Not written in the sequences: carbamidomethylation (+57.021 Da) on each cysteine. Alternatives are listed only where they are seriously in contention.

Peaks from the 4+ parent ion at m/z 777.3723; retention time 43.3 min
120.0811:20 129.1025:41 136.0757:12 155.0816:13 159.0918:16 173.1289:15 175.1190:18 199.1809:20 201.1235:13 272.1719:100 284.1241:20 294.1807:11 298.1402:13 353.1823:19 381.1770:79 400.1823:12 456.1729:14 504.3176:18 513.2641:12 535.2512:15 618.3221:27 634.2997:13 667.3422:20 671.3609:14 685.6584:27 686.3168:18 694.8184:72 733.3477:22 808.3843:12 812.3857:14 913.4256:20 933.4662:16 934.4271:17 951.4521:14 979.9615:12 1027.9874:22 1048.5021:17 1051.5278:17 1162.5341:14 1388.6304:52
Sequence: LLDSLEPPGEPGPSTN[+0.9840]IPENDTVDGREEK [0.45]; else LLDSLEPPGEPGPSTNIPENDTVDGREEK selected as M+1 [0.05]; else something unlisted [0.50]
Deamidation and a 13C precursor both add about 1 Da.
Interpreted peaks (first sequence): [(618.32, "y5"), (733.35, "y6"), (933.47, "y8"), (1048.50, "y9"), (1162.53, "y10"), (1388.63, "y12"), (694.82, "y12 2+"), (979.96, "y18 2+"), (671.36, "b6"), (1051.53, "b10"), (129.10, "y1-H2O"), (199.18, "a2"), (284.12, "internal-PGE"), (381.18, "internal-EPPG"), (456.17, "internal-PEND"), (535.25, "internal-PPGEPG")]

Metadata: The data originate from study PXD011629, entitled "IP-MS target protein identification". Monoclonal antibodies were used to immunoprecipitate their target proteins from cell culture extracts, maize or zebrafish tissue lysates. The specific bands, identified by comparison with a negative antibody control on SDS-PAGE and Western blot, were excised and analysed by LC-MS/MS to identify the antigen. The sample: material: SDS-PAGE gel band of immunoprecipitate; treatment: immunoprecipitation with monoclonal antibody; extract: antibody pull-down, in-gel digest. Enzyme used for proteolysis: trypsin. How were the ions fragmented? By HCD.